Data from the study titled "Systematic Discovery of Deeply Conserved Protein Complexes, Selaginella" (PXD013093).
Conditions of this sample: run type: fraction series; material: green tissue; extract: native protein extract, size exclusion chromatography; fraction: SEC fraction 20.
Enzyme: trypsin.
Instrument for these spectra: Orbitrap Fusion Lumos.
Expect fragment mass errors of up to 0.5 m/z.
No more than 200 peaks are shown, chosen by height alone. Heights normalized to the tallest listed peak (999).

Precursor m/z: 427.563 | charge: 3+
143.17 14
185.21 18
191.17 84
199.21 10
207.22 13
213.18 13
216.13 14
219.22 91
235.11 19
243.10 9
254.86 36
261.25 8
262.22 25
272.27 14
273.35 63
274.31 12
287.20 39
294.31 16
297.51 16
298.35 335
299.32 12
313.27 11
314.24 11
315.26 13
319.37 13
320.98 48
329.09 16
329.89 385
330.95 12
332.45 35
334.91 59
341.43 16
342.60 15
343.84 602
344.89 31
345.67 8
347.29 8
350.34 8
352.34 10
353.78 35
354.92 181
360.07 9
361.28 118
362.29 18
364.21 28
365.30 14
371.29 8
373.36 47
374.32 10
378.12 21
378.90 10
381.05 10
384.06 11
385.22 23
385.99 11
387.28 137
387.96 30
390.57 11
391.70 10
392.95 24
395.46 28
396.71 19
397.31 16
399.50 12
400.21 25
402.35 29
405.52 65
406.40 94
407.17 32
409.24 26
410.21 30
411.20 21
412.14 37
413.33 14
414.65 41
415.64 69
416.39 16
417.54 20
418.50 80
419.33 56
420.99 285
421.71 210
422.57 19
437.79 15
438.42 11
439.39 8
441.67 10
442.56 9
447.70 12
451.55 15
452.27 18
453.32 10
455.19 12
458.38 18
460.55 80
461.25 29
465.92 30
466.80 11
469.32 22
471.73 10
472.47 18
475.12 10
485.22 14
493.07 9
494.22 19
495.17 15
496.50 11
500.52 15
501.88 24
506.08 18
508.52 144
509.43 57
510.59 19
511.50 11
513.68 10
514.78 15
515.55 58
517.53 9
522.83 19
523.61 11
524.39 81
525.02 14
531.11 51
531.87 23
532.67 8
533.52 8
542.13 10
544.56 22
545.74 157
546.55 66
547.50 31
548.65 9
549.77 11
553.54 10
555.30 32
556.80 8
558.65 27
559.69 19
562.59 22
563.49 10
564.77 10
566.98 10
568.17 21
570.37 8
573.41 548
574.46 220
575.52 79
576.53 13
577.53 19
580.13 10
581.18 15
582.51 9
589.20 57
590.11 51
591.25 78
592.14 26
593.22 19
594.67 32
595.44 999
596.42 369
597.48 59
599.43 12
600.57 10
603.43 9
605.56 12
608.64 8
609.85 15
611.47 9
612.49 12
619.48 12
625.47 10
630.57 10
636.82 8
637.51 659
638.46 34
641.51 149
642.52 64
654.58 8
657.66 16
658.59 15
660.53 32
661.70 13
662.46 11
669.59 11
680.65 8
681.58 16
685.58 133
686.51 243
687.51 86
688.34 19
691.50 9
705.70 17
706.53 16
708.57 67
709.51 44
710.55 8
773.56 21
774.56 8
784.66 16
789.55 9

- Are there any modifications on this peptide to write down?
  No, nothing to report.

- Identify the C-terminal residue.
  Lysine (K).

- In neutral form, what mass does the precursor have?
  By the relation M = (m/z − 1.00728) × 3, M is 1279.667 Da.

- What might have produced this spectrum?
  SKEDLISFVDK
Conf.: firm
Also possible: none

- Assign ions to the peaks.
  {"262.22": "y2", "361.28": "y3", "508.52": "y4", "595.44": "y5", "298.35": "y5++", "708.57": "y6", "354.92": "y6++", "573.41": "b5", "686.51": "b6", "343.84": "b6++", "773.56": "b7", "387.28": "b7++", "524.39": "y9-H2O++", "421.71": "p-H2O+++", "362.29": "y3 isotope", "509.43": "y4 isotope", "574.46": "b5 isotope", "596.42": "y5 isotope", "687.51": "b6 isotope", "774.56": "b7 isotope"}

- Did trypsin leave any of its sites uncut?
  1 (after K2).

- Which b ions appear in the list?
  b5, b6 and b7.